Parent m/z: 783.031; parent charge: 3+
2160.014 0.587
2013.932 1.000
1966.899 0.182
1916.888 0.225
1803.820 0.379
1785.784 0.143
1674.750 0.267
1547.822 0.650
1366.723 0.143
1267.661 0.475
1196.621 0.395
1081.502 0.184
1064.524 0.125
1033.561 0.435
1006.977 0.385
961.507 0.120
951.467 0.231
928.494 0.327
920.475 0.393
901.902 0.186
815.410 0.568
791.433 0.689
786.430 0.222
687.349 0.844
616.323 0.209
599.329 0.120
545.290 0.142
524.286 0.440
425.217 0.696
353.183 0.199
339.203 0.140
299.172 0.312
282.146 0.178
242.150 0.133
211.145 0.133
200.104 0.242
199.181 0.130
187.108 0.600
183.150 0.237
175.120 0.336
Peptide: none found

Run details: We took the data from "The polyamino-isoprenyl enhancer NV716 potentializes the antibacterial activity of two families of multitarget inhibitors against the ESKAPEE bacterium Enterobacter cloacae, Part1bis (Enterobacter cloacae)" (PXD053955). The sample under study is from Enterobacter cloacae. Conditions of this sample: strain: ATCC 23355; material: cell lysate; extract: streptavidin enrichment of click-labelled proteins. Enzymatic digestion was performed using trypsin. Acquired on Q Exactive Plus. Processing: isotope clusters collapsed and converted to charge 1; other peaks left as measured.